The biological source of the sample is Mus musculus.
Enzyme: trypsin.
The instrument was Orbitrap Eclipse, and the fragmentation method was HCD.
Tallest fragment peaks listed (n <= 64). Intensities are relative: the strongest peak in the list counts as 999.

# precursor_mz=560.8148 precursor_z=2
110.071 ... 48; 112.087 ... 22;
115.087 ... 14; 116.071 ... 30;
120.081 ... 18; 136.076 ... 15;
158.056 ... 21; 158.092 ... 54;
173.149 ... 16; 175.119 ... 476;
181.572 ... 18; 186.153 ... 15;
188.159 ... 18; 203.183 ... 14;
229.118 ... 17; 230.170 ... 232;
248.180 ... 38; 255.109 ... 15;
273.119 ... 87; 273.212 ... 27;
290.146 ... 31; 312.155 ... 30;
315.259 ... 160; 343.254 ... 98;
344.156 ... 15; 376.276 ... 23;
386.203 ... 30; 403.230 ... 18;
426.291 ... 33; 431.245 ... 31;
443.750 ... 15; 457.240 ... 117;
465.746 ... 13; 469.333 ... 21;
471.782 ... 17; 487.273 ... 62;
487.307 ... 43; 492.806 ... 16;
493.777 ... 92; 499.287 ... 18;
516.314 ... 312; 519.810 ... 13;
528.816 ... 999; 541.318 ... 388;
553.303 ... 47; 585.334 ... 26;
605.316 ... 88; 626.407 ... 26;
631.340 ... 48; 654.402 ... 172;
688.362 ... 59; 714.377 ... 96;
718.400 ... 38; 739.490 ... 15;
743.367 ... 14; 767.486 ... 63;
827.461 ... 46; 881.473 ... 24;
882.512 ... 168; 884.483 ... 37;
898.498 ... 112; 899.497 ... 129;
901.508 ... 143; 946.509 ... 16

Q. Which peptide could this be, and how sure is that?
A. (tmt)-LM(ox)DLLDR (confidence 99%)

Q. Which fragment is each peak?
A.
precursor-CH4SO++: 528.816
y1+: 175.119
b3-CH4SO+: 541.318
y4+: 516.314
whole tag: 230.170
b4-CH4SO+: 654.402
b6-CH4SO+: 882.512
a1+: 315.259
b1+: 343.254
y6-CH4SO+: 714.377
b3+: 605.316
y2-NH3+: 273.119
b5-CH4SO+: 767.486
y1-NH3+: 158.092
y5+: 631.340
b4+: 718.400
b2-CH4SO+: 426.291
y2+: 290.146
y3-NH3+: 386.203
Imm-R-NH3: 112.087
y3+: 403.230
y4-NH3+: 499.287
b6+: 946.509

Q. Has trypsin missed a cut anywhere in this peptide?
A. No missed cleavages.

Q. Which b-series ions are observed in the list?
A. b1, b3, b4 and b6.

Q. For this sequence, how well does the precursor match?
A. Error -0.9 ppm vs. calculated m/z 560.8153.